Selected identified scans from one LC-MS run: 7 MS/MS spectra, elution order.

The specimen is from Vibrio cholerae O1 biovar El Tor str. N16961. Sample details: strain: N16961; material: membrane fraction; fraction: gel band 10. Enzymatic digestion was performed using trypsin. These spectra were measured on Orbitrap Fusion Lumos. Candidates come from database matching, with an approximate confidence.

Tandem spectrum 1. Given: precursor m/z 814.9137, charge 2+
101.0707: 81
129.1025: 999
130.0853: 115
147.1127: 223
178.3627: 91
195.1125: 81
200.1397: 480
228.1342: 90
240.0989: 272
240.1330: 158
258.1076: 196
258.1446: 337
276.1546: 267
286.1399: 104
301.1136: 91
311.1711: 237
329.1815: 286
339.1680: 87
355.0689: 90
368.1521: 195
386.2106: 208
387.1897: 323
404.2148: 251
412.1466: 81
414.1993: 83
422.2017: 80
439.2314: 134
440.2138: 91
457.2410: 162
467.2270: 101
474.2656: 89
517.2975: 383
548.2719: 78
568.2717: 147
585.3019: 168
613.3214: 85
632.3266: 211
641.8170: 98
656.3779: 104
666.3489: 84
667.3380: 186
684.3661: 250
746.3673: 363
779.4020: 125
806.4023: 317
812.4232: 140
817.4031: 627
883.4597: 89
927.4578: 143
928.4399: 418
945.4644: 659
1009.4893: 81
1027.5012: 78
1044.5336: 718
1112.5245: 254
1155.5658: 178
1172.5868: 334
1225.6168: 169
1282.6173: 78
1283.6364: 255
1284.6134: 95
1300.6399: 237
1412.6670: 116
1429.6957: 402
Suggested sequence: AKEQQVQANDLQEK
Certainty: firm
Protein match: Small ribosomal subunit protein uS5 (rpsE, Q9KP01)
Identified fragments: 129.1025 = y1-H2O, 1044.5336 = y9, 945.4644 = y8, 817.4031 = y7, 200.1397 = b2, 928.4399 = y8-NH3, 1429.6957 = y12, 517.2975 = y4, 746.3673 = y6, 258.1446 = y2-H2O, 1172.5868 = y10, 387.1897 = y3-NH3, 806.4023 = precursor-NH3++, 329.1815 = b3, 240.0989 = internal-EQ-H2O, 276.1546 = y2, 1283.6364 = y11-NH3, 1112.5245 = b10, 404.2148 = y3, 684.3661 = b6, 311.1711 = b3-H2O, 1300.6399 = y11, 147.1127 = y1, 632.3266 = y5, 258.1076 = internal-EQ, 667.3380 = b6-NH3, 1155.5658 = y10-NH3, 1225.6168 = b11, 585.3019 = b5, 457.2410 = b4, 568.2717 = b5-NH3, 927.4578 = y8-H2O, 812.4232 = b7, 439.2314 = b4-H2O, 779.4020 = y13++, 1412.6670 = y12-NH3, 130.0853 = y1-NH3, 641.8170 = y11-H2O++, 301.1136 = internal-AND, 440.2138 = b4-NH3, 228.1342 = internal-QV, 883.4597 = b8, 613.3214 = b11++, 666.3489 = b6-H2O, 414.1993 = internal-ANDL, 101.0707 = imm Q, 1027.5012 = y9-NH3

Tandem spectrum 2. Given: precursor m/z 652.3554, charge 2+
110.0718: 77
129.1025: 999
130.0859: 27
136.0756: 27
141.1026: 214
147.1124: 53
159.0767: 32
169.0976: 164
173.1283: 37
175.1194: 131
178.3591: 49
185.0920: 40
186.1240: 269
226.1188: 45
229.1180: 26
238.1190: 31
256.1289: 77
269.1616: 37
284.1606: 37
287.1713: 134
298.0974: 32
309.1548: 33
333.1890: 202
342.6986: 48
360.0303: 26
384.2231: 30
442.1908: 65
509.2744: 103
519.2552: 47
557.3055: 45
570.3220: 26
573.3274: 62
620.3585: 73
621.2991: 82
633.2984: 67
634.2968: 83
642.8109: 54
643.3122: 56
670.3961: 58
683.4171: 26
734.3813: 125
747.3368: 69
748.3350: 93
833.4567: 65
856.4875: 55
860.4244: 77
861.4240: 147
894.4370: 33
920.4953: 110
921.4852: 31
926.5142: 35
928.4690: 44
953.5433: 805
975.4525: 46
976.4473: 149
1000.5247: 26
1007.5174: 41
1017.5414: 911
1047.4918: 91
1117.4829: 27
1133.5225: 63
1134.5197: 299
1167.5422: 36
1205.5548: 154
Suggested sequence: TGKPSVIAM(+15.99)VER
Certainty: firm
Protein match: Uncharacterized protein (VC_1492, Q9KRZ1)
Identified fragments: 1017.5414 = y9, 953.5433 = y9-CH4SO, 287.1713 = b3, 175.1194 = y1, 734.3813 = y6, 920.4953 = y8, 509.2744 = y9++, 621.2991 = y5, 620.3585 = precursor-CH4SO++, 833.4567 = y7, 573.3274 = y10++, 856.4875 = y8-CH4SO, 557.3055 = y5-CH4SO, 284.1606 = internal-PSV, 269.1616 = b3-H2O, 159.0767 = b2, 384.2231 = b4, 683.4171 = b7, 1000.5247 = y9-NH3, 570.3220 = b6

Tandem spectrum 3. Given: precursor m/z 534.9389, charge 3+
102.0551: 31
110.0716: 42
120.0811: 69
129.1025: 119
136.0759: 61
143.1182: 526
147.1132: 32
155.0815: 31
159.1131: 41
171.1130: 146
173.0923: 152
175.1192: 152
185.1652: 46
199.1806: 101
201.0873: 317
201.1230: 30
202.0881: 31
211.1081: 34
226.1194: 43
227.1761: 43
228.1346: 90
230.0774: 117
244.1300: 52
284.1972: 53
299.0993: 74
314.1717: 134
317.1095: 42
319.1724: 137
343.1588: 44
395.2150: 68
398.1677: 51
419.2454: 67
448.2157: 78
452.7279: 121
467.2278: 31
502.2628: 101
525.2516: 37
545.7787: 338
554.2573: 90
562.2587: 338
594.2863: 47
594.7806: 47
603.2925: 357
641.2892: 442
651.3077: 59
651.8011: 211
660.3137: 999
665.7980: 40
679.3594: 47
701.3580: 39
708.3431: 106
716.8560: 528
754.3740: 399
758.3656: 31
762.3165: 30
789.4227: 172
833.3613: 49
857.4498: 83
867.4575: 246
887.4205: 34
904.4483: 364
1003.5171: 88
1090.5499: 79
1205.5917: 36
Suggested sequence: GLINDSVDKVNEGSR
Certainty: firm
Protein match: Methyl-accepting chemotaxis protein (VC_A1092, Q9KKL2)
Identified fragments: 660.3137 = y12++, 716.8560 = y13++, 143.1182 = a2, 904.4483 = y8, 603.2925 = y11++, 545.7787 = y10++, 562.2587 = y5, 651.8011 = y12-NH3++, 789.4227 = y7, 175.1192 = y1, 171.1130 = b2, 319.1724 = y3, 452.7279 = y8++, 230.0774 = internal-ND, 708.3431 = y13-NH3++, 199.1806 = internal-LI-CO, 502.2628 = y9++, 228.1346 = internal-IN, 1003.5171 = y9, 1090.5499 = y10, 448.2157 = y4, 299.0993 = internal-NDS-H2O, 395.2150 = y7++, 651.3077 = y12-H2O++, 284.1972 = b3, 244.1300 = internal-DK, 594.7806 = y11-NH3++, 594.2863 = y11-H2O++, 343.1588 = internal-IND, 227.1761 = internal-LI, 317.1095 = internal-NDS, 887.4205 = y8-NH3, 102.0551 = imm E
Another precursor seems to contribute: AEILSSYER (2+, m/z 534.27): 201.0873 = b2, 314.1717 = b3, 467.2278 = y3, 554.2573 = y4, 641.2892 = y5, 754.3740 = y6, 867.4575 = y7

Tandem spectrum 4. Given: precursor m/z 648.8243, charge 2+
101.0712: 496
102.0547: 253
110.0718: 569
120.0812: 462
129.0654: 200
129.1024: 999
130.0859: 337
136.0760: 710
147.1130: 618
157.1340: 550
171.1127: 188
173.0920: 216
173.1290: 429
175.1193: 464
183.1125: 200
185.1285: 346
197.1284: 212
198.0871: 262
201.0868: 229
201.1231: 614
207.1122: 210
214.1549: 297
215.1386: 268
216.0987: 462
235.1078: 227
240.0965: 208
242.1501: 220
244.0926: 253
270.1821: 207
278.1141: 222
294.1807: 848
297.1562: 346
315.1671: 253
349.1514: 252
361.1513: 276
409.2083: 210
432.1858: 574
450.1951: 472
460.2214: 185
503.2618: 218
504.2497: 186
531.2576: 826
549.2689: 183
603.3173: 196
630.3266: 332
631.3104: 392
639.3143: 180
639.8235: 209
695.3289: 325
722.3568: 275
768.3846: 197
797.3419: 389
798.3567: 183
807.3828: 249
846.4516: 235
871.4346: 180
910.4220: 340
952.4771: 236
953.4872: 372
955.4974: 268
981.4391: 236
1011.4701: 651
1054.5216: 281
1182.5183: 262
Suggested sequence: TAITISDQEYR
Certainty: firm
Protein match: Chemotaxis protein methyltransferase 1 (cheR1, Q9KQ06)
Identified fragments: 136.0760 = imm Y, 1011.4701 = y8, 101.0712 = imm Q, 450.1951 = y3-NH3, 175.1193 = y1, 797.3419 = y6, 910.4220 = y7, 102.0547 = imm E, 173.0920 = b2, 639.8235 = precursor-H2O++

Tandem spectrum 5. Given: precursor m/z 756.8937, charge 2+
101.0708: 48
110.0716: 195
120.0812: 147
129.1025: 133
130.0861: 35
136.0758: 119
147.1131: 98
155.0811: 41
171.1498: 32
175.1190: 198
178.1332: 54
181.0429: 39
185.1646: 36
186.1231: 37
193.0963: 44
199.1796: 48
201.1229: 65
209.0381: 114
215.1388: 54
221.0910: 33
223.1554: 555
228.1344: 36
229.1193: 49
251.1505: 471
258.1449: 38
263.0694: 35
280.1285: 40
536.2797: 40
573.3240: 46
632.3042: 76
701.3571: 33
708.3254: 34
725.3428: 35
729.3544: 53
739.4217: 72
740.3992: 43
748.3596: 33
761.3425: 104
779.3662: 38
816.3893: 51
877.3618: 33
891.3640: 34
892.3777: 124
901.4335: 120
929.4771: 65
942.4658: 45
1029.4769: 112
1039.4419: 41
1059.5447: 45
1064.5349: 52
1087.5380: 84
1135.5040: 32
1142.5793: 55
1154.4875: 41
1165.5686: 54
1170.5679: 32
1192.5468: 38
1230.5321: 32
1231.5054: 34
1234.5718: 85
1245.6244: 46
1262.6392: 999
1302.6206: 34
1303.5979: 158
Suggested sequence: HLPTGGYEIIAGER
Certainty: good
Protein match: Probable chromosome-partitioning protein ParB (parB, Q9KNG7)
Identified fragments: 1262.6392 = y12, 223.1554 = a2, 251.1505 = b2, 175.1190 = y1, 110.0716 = imm H, 136.0758 = imm Y, 1064.5349 = y10, 193.0963 = internal-GY-CO, 221.0910 = internal-GY
Another precursor seems to contribute: LGEVHDGASTM(+15.99)DFMEQEAER (3+, m/z 756.66): 536.2797 = b5, 632.3042 = y5, 761.3425 = y6, 779.3662 = b8, 892.3777 = y7

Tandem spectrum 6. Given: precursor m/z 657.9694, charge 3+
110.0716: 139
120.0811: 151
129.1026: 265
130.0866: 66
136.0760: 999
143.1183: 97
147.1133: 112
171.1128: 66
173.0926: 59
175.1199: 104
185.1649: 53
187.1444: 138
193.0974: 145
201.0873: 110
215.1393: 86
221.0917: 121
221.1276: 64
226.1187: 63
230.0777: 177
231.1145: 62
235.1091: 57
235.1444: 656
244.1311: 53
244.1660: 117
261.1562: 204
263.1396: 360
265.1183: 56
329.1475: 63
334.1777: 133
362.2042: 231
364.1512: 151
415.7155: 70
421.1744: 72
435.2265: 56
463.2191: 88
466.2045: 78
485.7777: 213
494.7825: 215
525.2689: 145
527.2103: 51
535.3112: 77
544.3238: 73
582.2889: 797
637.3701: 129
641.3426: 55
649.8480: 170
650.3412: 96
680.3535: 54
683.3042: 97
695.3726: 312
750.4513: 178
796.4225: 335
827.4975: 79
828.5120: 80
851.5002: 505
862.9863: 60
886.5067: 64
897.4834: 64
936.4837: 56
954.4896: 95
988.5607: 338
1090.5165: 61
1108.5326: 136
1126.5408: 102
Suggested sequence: VYAEYGYGDGTTLGYTNK
Certainty: firm
Protein match: Porin, putative (VC_1854, Q9KQZ3)
Identified fragments: 136.0760 = imm Y, 582.2889 = y5, 235.1444 = a2, 263.1396 = b2, 796.4225 = y7, 695.3726 = y6, 129.1026 = y1-H2O, 362.2042 = y3, 261.1562 = y2, 364.1512 = internal-YAE, 193.0974 = internal-YG-CO, 525.2689 = y4, 187.1444 = internal-TL-CO, 1108.5326 = y11-H2O, 334.1777 = b3, 221.0917 = internal-YG, 147.1133 = y1, 201.0873 = internal-AE, 1126.5408 = y11, 683.3042 = b6, 143.1183 = internal-LG-CO, 954.4896 = y9, 463.2191 = b4, 215.1393 = internal-TL, 421.1744 = internal-AEYG, 171.1128 = internal-LG, 130.0866 = y1-NH3, 173.0926 = y3-NH3++, 235.1091 = internal-YA, 265.1183 = internal-YT, 435.2265 = a4, 936.4837 = y9-H2O, 244.1311 = y2-NH3
Another precursor seems to contribute: NDVHTLTFTLR (2+, m/z 658.85): 175.1199 = y1, 230.0777 = b2, 329.1475 = b3, 466.2045 = b4, 637.3701 = y5, 750.4513 = y6, 851.5002 = y7, 988.5607 = y8

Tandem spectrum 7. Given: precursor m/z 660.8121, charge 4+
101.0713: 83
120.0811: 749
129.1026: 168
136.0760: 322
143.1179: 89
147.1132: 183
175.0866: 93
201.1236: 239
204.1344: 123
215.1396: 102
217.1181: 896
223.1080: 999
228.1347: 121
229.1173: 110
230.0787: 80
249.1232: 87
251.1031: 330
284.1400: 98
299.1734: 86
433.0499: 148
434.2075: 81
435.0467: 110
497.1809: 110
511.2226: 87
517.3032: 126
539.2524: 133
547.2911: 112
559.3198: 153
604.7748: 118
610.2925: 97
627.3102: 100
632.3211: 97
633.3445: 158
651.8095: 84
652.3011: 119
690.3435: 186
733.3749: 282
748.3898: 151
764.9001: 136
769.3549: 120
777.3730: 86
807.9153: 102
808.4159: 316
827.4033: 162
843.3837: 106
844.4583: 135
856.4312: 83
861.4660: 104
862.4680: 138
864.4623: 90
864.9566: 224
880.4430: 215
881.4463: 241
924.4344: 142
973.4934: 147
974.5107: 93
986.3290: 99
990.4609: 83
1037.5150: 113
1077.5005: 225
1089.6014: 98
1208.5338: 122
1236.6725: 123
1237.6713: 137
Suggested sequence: NDGALGVITDFTDIMSYHGNTAAEK
Certainty: good
Protein match: Outer membrane protein U (ompU, P0C6Q6)
Identified fragments: 120.0811 = imm F, 136.0760 = imm Y, 1077.5005 = y10, 690.3435 = y7, 147.1132 = y1, 129.1026 = y1-H2O, 827.4033 = y8, 539.2524 = y10++, 1208.5338 = y11, 769.3549 = y14++, 652.3011 = y12-H2O++, 604.7748 = y11++, 627.3102 = b7, 610.2925 = b7-NH3, 511.2226 = b6-NH3, 299.1734 = internal-GALG, 990.4609 = y9, 230.0787 = b2